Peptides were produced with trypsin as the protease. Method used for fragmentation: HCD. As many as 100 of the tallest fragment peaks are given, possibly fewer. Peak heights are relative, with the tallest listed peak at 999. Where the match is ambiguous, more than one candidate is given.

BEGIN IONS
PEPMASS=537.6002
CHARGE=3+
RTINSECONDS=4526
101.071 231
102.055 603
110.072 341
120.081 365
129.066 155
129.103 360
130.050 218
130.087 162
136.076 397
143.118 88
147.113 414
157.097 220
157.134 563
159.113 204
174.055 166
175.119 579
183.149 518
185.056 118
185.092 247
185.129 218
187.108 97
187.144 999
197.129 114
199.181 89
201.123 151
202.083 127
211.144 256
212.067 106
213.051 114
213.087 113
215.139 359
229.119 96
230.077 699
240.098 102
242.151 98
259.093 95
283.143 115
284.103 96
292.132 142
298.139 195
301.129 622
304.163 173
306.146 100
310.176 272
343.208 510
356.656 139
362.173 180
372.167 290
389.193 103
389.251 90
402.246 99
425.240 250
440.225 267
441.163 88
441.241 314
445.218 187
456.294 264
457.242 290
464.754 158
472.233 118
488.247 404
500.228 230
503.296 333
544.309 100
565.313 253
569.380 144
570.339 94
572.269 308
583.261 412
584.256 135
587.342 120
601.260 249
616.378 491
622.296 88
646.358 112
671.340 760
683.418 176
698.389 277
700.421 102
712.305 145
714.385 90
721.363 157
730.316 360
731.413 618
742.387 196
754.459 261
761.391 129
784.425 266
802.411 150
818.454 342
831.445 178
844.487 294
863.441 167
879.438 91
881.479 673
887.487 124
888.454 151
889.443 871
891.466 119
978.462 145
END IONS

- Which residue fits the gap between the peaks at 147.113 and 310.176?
  Delta = 163.063; match: tyrosine (Y) (residue mass 163.063).

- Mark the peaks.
  y1 = 147.113, y2 = 310.176, y3 = 457.242, y4 = 572.269, y5 = 671.340, y6 = 784.425, y7 = 881.479, y7++ = 441.241, b2 = 301.129, b3 = 372.167, b4 = 500.228, b6 = 730.316, y1-H2O = 129.103, y1-NH3 = 130.087, b5-H2O = 583.261, b5-H2O++ = 292.132, b6-H2O = 712.305, b6-H2O++ = 356.656, a4 = 472.233, int VDF = 362.173, int PIVD = 425.240, Imm-Q = 101.071, Imm-E = 102.055, Imm-H = 110.072, Imm-F = 120.081, Imm-Y = 136.076

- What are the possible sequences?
  YHAQTEPIVDFYK (prob. 0.99)

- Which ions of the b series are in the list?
  b2, b3, b4 and b6.

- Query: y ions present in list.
  y1, y2, y3, y4, y5, y6 and y7.

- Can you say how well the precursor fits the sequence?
  That is an error of +0.7 ppm, since the calculated m/z is 537.5998.

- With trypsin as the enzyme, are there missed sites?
  No, none.